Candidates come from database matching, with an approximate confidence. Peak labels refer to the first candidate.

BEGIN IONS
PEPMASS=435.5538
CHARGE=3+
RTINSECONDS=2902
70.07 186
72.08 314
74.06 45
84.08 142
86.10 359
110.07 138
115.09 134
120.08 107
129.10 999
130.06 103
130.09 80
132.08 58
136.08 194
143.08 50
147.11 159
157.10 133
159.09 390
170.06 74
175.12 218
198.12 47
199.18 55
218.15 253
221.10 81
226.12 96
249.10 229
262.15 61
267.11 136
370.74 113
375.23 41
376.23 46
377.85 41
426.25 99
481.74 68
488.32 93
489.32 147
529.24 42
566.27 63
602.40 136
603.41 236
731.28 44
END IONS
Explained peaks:
imm V 72.08
y1^2 74.06
imm K-17 84.08
a2 129.10
y1-17 130.09
y1 147.11
b2 157.10
imm W 159.09
y2 218.15
y9^2 481.74
y10-17^2 566.27
What it could be:
#1 GVWTDEGKVDAK	very likely
Modified residues: none
Chemical formula: C57H89N15O20
Theoretical neutral mass: 1303.6408 Da
Mass error: -1.0 ppm
Matched intensity: 44%
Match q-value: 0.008
Neutral mass: 1303.640 Da

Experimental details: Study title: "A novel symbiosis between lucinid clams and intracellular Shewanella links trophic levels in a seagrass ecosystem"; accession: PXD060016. Digest: trypsin. MS instrument: Q Exactive HF | fragmentation: HCD.